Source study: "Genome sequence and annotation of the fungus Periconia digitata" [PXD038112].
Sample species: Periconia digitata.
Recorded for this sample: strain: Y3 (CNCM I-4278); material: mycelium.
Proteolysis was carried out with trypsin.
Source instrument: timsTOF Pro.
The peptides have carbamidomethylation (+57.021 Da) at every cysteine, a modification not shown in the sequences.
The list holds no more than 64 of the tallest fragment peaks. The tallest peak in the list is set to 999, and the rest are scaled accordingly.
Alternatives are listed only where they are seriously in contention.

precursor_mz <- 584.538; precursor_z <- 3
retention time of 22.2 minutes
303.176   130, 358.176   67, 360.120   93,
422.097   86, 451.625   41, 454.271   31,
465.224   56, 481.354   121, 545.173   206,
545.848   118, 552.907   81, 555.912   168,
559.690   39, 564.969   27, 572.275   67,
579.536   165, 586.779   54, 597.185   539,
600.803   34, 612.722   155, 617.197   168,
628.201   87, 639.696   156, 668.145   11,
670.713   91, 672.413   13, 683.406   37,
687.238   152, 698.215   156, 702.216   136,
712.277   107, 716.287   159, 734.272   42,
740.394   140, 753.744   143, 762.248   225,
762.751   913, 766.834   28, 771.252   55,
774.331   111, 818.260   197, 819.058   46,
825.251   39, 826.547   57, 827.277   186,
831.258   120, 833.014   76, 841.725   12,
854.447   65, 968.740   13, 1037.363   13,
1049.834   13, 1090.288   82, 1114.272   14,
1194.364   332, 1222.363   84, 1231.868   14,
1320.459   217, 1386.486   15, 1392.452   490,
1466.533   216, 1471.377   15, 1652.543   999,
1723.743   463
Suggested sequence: unknown